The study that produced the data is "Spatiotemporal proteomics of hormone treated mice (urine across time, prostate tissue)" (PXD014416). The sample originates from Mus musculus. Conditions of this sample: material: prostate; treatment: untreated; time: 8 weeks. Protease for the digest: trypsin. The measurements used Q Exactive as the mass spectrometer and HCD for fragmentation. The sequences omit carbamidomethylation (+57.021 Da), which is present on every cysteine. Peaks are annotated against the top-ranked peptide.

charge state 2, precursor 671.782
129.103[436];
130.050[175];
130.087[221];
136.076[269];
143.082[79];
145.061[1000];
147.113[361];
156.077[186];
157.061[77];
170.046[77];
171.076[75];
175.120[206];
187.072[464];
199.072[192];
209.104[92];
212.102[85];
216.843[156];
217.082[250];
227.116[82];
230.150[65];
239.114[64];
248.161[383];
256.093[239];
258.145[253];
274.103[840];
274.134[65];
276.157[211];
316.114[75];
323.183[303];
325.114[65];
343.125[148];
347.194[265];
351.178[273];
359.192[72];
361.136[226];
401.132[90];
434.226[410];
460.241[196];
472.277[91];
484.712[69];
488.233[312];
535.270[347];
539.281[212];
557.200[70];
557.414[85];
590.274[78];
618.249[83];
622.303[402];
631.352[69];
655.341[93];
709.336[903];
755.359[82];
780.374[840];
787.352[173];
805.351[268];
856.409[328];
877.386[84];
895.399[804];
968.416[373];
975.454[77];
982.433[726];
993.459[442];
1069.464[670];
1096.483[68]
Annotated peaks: y1-H2O 129.103; y1-NH3 130.087; b2 145.061; y1 147.113; internal GE 187.072; internal ES-H2O 199.072; internal ES 217.082; b3-H2O 256.093; y2-H2O 258.145; b3 274.103; y2 276.157; b4-H2O 343.125; y3 347.194; b4 361.136; y4 434.226; y5 535.270; y6 622.303; y7 709.336; y8 780.374; y9-H2O 877.386; y9 895.399; y10 982.433; y11 1069.464
Candidate: SGESSDASSTSAEK, 99%
Elemental formula: C50H83N15O28
Explained intensity: 62%
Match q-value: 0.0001
Protein: Scavenger receptor cysteine-rich domain-containing protein DMBT1 (Cdcp3, A0A1L1SUH6)
Position in protein: 2221-2234
Taxon: Mus musculus
Precursor neutral mass: 1341.549 Da